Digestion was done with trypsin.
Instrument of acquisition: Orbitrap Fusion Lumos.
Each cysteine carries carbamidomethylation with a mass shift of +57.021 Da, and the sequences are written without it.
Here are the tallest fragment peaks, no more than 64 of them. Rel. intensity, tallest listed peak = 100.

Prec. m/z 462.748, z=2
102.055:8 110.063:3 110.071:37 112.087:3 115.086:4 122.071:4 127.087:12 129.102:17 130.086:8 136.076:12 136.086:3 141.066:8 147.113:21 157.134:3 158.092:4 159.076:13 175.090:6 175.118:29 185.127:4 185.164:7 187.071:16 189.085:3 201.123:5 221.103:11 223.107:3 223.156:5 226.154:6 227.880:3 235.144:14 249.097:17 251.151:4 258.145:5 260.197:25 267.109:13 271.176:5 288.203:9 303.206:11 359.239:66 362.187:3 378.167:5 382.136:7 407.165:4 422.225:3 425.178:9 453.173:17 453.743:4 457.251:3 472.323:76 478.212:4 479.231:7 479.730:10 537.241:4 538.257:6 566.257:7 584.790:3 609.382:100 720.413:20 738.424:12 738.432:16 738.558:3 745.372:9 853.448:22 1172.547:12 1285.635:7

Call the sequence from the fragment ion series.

Precursor m/z 462.748, charge 2+, neutral mass 923.481 Da.

y series (read from the C-terminus; start 19.018, water plus a proton):
y1 175.118: +156.100 = R
y2 288.203: +113.085 = L/I
y3 359.239: +71.036 = A
y4 472.323: +113.084 = L/I
y5 609.382: +137.059 = H
y6 738.424: +129.042 = E
y7 853.448: +115.024 = D
From the last y ion to the intact peptide (MH+): 71.04 = A

With a proton (1.007) as the starting point, the b ladder from the N-terminus reads:
b? 187.071: +186.064 = a gap, perhaps W, or A + D, or E + G
b? 453.173: +266.102 = a gap, perhaps E + H
b? 566.257: +113.084 = L/I
Between the last b ion and the whole peptide (MH+ - H2O): 340.22 = a gap that this step does not resolve

ADEHIALR matches; calculated mass 923.482 Da. Caveat: nothing in these steps tells L from I.

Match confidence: very high, 99%
Fragment assignments: imm. E at 102.055, imm. H at 110.071, imm. R-NH3 at 112.087, int IA-CO at 157.134, y1-NH3 at 158.092, a2 at 159.076, y1 at 175.118, int IA at 185.127, b2 at 187.071, int HI-CO at 223.156, int EH-H2O at 249.097, int HI at 251.151, int EH at 267.109, y2-NH3 at 271.176, y2 at 288.203, y3 at 359.239, int DEH at 382.136, a4 at 425.178, b4 at 453.173, precursor-H2O++ at 453.743, y4 at 472.323, a5 at 538.257, b5 at 566.257, y5 at 609.382, y6-H2O at 720.413, y6 at 738.424, y7 at 853.448